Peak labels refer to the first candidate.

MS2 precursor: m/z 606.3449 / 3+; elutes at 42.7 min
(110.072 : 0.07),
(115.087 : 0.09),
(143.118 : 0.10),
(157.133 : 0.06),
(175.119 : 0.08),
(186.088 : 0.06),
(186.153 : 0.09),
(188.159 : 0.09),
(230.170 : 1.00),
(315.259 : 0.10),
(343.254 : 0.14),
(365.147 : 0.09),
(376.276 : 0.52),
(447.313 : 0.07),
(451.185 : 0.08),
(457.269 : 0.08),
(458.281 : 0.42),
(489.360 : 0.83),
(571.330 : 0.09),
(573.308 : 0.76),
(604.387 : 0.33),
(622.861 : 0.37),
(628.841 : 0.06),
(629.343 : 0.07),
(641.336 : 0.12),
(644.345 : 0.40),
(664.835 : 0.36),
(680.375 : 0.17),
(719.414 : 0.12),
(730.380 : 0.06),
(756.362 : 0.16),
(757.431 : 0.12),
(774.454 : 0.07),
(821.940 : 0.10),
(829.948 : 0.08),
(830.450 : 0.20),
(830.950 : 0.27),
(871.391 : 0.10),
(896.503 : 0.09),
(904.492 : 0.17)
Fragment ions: {"int(GQ)": 186.088, "intact tag": 230.170, "a1": 315.259, "b1": 343.254, "y1": 376.276, "b6++": 457.269, "b2": 458.281, "y2": 489.360, "b3": 573.308, "y3": 604.387, "y9++": 622.861, "b4": 644.345, "b10++": 664.835, "y10++": 680.375, "y4": 719.414, "b5": 757.431, "y5-NH3": 830.450, "b6-NH3": 896.503, "y6": 904.492}
Shortlist:
#1 [TMT6plex]-LDDALRGQDDLK[TMT6plex] (99%)
Modifications: a TMT 6/10/11-plex tag on the N-terminus and a TMT 6/10/11-plex tag on K12; Formula: C72[13C]8H135N19[15N]2O26; Calculated monoisotopic mass: 1816.0096 Da; Share of listed intensity explained: 76%; Bond coverage: 10 of 11; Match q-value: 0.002; From protein: Myosin-4 (Myh4, Q5SX39); Organism: Mus musculus; Cleavage: one end was not made by the enzyme

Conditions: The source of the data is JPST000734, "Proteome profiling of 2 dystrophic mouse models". The sample was obtained from Mus musculus. Experimental condition: strain: C57BL/6 background; material: tibialis anterior muscle; health: mixed: healthy and Duchenne muscular dystrophy models; time: 16 weeks of age; multiplexed genotypes: wild type, mdx, mdx52 (3 mice each); fraction: IEF fraction 21. Proteins were digested with trypsin. Fragment spectra were generated by HCD and measured on Q Exactive.